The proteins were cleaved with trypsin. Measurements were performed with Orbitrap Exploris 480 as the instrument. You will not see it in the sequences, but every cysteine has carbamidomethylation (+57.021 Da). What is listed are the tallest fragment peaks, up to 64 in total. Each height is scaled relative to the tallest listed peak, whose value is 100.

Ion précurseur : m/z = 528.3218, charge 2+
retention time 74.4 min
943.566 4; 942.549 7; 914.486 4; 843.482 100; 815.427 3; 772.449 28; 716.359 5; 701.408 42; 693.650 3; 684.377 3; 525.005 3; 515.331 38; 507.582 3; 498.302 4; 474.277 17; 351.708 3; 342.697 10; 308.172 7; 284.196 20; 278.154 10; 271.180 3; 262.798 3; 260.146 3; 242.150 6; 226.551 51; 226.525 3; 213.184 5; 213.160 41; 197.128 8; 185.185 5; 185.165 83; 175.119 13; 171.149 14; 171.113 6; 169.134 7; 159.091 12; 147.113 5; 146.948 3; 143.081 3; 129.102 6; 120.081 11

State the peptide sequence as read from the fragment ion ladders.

The uncharged mass of the precursor at m/z 528.3218 (2+) is 1054.629 Da.

y ions: C-terminus first, starting mass water plus a proton (19.018):
y1 175.119: +156.101 = R
y ion 515.331: +340.212 = unidentified residues
y ion 701.408: +186.077 = W
y ion 772.449: +71.041 = A
y ion 843.482: +71.033 = A
y ion 942.549: +99.067 = V
End of the y ladder to MH+: 113.09 = L/I

Start at 1.007 (a proton) and follow the b series from the N-terminus:
b2 213.160: +212.153 = possibly L/I + V (order not shown)
b3 284.196: +71.036 = A

Sequence with mass gaps: LVAAW<gap 340.212>R. Each L may be isoleucine.

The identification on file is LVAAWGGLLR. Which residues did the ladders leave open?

GGLL accounts for the 340.212 gap (calc. 340.211).
The peptide's calculated mass is 1054.629 Da.

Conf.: 0.99
Peak assignments: 143.081 is int(AA); 159.091 is W immonium; 171.113 is int(VA); 175.119 is y_1; 185.165 is a_2; 213.160 is b_2; 242.150 is int(VAA); 284.196 is b_3; 342.697 is y_6-NH3²⁺; 498.302 is y_5-NH3; 515.331 is y_5; 684.377 is y_6-NH3; 701.408 is y_6; 772.449 is y_7; 843.482 is y_8; 942.549 is y_9